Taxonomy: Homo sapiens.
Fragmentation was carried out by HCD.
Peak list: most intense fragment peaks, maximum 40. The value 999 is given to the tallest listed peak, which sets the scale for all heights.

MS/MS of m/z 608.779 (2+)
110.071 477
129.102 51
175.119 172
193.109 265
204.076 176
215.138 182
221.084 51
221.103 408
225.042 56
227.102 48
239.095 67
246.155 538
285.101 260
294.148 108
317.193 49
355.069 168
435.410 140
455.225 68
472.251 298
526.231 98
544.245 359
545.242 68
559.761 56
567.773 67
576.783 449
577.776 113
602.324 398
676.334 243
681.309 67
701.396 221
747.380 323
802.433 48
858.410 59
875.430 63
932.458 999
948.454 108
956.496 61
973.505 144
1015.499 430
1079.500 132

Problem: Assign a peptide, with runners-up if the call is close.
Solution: HM[+15.9949]GQAGFPEAR (confident)

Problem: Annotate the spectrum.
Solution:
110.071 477 immonium H
129.102 51 n/a
175.119 172 y1
193.109 265 n/a
204.076 176 n/a
215.138 182 n/a
221.084 51 n/a
221.103 408 b2-CH4SO
225.042 56 n/a
227.102 48 internal PE
239.095 67 n/a
246.155 538 y2
285.101 260 b2
294.148 108 n/a
317.193 49 n/a
355.069 168 n/a
435.410 140 n/a
455.225 68 y4-NH3
472.251 298 y4
526.231 98 n/a
544.245 359 n/a
545.242 68 n/a
559.761 56 n/a
567.773 67 n/a
576.783 449 precursor-CH4SO++
577.776 113 n/a
602.324 398 n/a
676.334 243 y6
681.309 67 b7-CH4SO
701.396 221 n/a
747.380 323 y7
802.433 48 n/a
858.410 59 y8-NH3
875.430 63 y8
932.458 999 y9
948.454 108 n/a
956.496 61 n/a
973.505 144 n/a
1015.499 430 y10-CH4SO
1079.500 132 y10

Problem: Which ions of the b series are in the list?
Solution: b2.

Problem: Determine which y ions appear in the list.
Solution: y1, y2, y4, y6, y7, y8, y9 and y10.

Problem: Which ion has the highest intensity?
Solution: m/z 932.458 is y9: the last 9 residues (GQAGFPEAR), charge 1+.

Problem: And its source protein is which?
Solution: G protein-coupled receptor kinase 6 (GRK6, P43250), residues 277 to 287.